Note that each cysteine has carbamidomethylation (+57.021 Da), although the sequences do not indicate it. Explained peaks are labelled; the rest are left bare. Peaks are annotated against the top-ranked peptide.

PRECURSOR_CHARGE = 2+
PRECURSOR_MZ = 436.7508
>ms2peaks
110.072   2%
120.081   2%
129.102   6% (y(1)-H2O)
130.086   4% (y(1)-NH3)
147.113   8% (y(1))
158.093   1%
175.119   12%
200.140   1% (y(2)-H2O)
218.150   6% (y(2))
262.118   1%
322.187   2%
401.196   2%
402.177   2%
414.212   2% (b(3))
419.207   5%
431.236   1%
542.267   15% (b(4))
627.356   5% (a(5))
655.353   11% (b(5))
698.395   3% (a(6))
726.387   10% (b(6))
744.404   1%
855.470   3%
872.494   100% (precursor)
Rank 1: RQEQIAK
Confidence in the match: 80%

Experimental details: Organism of origin: Homo sapiens. Recorded for this sample: strain: HEK293T; material: cell lysate immunoprecipitate; genotype: overexpression of tagged ZMYND8, ubiquitin and SPOP. Proteolysis: trypsin. The mass spectrometer was LTQ Orbitrap Elite. Fragment peaks have been charge-reduced to 1+ wherever their charge could be determined.